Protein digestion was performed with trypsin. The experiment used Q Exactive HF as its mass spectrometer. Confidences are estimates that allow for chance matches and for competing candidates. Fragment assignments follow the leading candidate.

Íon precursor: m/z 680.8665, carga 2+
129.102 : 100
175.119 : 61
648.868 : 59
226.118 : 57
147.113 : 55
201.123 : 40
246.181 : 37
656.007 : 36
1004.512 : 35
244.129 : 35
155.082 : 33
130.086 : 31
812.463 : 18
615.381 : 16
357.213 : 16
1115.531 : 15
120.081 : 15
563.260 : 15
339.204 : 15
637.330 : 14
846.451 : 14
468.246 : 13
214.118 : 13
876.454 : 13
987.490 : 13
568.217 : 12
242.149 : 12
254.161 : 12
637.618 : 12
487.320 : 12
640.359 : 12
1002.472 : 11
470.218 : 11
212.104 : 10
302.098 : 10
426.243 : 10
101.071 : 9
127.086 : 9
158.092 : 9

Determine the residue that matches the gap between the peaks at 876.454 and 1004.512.
Difference 128.058, in line with glutamine (Q) (residue mass 128.059).

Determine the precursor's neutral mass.
With 1.00728 as the proton mass, (m/z − 1.00728) × 2 = 1359.718 Da.

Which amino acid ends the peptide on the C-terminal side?
K, that is, lysine.

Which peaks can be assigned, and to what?
y1 at 147.113, y2 at 246.181, y4 at 487.320, y6 at 615.381, y8 at 876.454, y9 at 1004.512, b2 at 244.129, b3 at 357.213, b9 at 1002.472, b10 at 1115.531, y1-H2O at 129.102, y1-NH3 at 130.086, y8-CH4SO at 812.463, y9-NH3 at 987.490, b2-H2O at 226.118, b3-H2O at 339.204, b4-NH3 at 468.246, precursor-CH4SO++ at 648.868, int LQ at 242.149, imm Q at 101.071

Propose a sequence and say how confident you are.
DKLQNM(+15.99)GAQLVK, very strong

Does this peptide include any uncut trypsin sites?
1, located after K2.

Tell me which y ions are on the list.
y1, y2, y4, y6, y8 and y9.

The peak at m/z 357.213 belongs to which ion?
The m/z 357.213 peak is b3, meaning the first 3 residues (DKL), charge 1+.